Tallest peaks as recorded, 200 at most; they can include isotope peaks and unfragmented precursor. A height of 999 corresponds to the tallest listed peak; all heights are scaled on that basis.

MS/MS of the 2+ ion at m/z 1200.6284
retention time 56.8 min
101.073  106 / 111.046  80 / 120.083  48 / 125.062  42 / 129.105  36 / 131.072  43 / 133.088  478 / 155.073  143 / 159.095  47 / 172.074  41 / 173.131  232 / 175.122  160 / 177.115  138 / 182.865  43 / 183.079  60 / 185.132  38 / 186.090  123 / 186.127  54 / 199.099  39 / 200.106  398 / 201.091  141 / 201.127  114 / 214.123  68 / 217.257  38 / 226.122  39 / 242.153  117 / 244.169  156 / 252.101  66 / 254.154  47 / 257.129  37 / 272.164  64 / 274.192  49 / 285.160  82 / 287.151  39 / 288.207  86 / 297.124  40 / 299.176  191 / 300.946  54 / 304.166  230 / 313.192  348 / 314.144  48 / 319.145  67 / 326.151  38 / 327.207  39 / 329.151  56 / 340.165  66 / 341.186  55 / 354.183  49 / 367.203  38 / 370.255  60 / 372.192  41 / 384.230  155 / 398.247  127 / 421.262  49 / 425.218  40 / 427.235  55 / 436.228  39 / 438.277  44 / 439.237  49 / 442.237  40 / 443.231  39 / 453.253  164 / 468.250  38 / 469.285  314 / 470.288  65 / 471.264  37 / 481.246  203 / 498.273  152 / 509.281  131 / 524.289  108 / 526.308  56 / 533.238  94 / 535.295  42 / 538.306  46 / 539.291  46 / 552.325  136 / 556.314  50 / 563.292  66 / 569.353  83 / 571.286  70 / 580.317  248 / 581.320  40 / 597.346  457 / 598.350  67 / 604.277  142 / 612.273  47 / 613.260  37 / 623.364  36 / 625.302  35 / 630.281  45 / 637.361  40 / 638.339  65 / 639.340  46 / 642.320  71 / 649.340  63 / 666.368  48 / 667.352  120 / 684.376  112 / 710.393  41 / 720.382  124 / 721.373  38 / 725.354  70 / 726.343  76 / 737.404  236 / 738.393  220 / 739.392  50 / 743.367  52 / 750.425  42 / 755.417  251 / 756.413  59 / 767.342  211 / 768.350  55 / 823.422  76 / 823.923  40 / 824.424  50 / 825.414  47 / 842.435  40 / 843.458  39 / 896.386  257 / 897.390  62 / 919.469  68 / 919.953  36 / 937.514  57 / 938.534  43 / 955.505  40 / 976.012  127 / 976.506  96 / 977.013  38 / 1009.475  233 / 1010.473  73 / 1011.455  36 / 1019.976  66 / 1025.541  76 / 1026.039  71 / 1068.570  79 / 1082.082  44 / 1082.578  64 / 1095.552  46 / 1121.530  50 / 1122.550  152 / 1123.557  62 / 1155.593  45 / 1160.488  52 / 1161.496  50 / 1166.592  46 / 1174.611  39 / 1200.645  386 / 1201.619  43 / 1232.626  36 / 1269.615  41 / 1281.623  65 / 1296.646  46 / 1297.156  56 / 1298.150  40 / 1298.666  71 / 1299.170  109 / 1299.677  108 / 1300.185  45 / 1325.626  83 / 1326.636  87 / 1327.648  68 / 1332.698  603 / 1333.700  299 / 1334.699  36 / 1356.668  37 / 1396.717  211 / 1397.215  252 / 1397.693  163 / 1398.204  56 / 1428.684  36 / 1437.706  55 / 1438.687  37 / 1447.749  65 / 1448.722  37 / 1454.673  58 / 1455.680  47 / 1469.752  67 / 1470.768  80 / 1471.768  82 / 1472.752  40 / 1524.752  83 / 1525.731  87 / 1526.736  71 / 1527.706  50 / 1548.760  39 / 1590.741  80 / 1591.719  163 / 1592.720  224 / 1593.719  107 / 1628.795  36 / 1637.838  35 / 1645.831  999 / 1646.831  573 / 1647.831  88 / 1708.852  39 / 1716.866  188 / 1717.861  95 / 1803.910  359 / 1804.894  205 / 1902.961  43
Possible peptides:
* AQLANVSAPTDPLLLEYANDER, 0.99
Precursor error: +18.9 ppm
Backbone bonds with an ion: 17 of 21
Species: Brochothrix thermosphacta
Residues whose order the peaks leave open: A1-Q2, T10-D11, P12-L13, N19-D20
Fragment annotation: 101.073 Imm-Q, 175.122 y(1), 183.079 b(2)-NH3, 185.132 internal LA, 186.090 internal AN, 186.127 internal NV-CO, 200.106 b(2), 214.123 internal NV, 242.153 internal QL, 285.160 internal ANV, 299.176 internal LAN, 304.166 y(2), 313.192 b(3), 367.203 b(4)-NH3, 372.192 internal ANVS, 384.230 b(4), 398.247 internal LANV, 427.235 internal QLAN, 481.246 b(5)-NH3, 498.273 b(5), 533.238 y(4), 569.353 a(6), 580.317 b(6)-NH3, 581.320 b(6)-NH3 iso1, 597.346 b(6), 598.350 b(6) iso1, 604.277 y(5), 637.361 internal PTDPLL, 666.368 b(7)-H2O, 667.352 b(7)-NH3, 684.376 b(7), 737.404 b(8)-H2O, 738.393 b(8)-NH3, 739.392 b(8)-NH3 iso1, 755.417 b(8), 767.342 y(6), 768.350 y(6) iso1, 823.422 y(14)(2+), 823.923 y(14)(2+) iso1, 824.424 y(14)(2+) iso2, 896.386 y(7), 897.390 y(7) iso1, 1009.475 y(8), 1010.473 y(8) iso1, 1122.550 y(9), 1123.557 y(9) iso1, 1332.698 y(11), 1333.700 y(11) iso1, 1334.699 y(11) iso2, 1548.760 y(13), 1628.795 y(14)-NH3, 1645.831 y(14), 1646.831 y(14) iso1, 1647.831 y(14) iso2, 1716.866 y(15), 1717.861 y(15) iso1, 1803.910 y(16), 1902.961 y(17)

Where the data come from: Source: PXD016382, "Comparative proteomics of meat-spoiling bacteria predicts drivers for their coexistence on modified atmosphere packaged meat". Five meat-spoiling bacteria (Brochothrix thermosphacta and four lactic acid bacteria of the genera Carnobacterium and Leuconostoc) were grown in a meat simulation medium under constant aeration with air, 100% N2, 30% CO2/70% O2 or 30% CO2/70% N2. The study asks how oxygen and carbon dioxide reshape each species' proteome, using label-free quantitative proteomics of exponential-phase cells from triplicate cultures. Digestion was done with trypsin. Note that the data were acquired on Q Exactive HF-X with HCD fragmentation.